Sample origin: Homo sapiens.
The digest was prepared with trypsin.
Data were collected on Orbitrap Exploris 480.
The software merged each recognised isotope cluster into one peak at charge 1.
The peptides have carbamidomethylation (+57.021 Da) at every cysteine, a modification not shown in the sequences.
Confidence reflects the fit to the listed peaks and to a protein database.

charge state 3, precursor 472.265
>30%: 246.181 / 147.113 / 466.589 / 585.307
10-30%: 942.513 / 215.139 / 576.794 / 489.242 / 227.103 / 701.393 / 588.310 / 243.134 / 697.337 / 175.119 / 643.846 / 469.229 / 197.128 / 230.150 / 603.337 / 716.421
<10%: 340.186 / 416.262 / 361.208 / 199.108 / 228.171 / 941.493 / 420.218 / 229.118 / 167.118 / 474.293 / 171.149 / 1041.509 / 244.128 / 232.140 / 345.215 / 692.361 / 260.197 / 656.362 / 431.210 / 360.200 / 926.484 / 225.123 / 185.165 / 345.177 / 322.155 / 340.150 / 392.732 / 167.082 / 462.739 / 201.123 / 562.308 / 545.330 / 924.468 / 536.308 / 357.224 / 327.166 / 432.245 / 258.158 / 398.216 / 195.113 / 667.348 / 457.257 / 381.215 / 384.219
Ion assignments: y1 (147.113), y2 (246.181), y3 (361.208), y4 (474.293), y5 (603.337), y6 (716.421), y8 (942.513), y11(2+) (643.846), b2 (244.128), b3 (345.177), b8 (941.493), b10(2+) (585.307), y2-H2O (228.171), b2-NH3 (227.103), b3-H2O (327.166), b7-NH3(2+) (398.216), b8-NH3 (924.468), b8-NH3(2+) (462.739), b10-NH3(2+) (576.794), precursor-NH3(3+) (466.589), ID-CO internal (201.123), EL-CO internal (215.139), EL-H2O internal (225.123), ID internal (229.118), TK internal (230.150), EL internal (243.134), PEL internal (340.186), PELE internal (469.229), PELEID internal (697.337)
Best candidate: KDTKPELEIDVK
Posterior probability: 0.99
PTMs: none; Elemental formula: C62H107N15O22; Bonds covered: 10 of 11; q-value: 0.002; Source protein: Nibrin (NBN, O60934); Taxon: Homo sapiens; Measured neutral mass: 1413.773 Da; Specificity: one end was not made by the enzyme; Order not shown by the fragments: P5-E6